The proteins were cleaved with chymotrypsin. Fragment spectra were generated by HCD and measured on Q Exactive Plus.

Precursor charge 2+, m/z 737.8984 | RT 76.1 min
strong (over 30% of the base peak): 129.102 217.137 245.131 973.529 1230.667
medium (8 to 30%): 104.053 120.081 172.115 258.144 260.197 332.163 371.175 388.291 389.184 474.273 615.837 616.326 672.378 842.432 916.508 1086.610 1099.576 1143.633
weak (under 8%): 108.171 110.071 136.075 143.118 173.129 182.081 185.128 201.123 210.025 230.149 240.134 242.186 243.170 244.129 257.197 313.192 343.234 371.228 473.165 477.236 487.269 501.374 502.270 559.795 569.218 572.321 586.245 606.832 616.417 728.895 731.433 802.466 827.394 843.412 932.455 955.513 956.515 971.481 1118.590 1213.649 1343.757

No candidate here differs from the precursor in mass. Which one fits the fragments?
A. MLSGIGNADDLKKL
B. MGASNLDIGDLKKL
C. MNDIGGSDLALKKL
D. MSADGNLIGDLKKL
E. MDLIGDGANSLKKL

It is A, MLSGIGNADDLKKL. b and y ions matched in the spectrum: 19 for A, 5 for B, 5 for C, 5 for D and 5 for E.

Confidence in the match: high, 99%
Peak annotations:
a2 217.137
y9 973.529
y12 1230.667
b2 245.131
y12++ 615.837
y2 260.197
immonium M 104.053
b4 389.184
y11 1143.633
a5 474.273
internal LSG 258.144
y3 388.291
b4-H2O 371.175
b3 332.163
y13++ 672.378
y8 916.508
y10 1086.610
y4 501.374
internal LS 201.123
y7 802.466
y11++ 572.321
internal KK 257.197
y9++ 487.269
y9-H2O iso1 956.515
y6 731.433
y12-H2O++ 606.832
b5 502.270
prec-H2O++ 728.895
internal LSG-H2O 240.134
y12-NH3 1213.649
y9-H2O 955.513
y2-H2O 242.186
y13 1343.757
internal LSGI 371.228
internal LS-CO 173.129
y2-NH3 243.170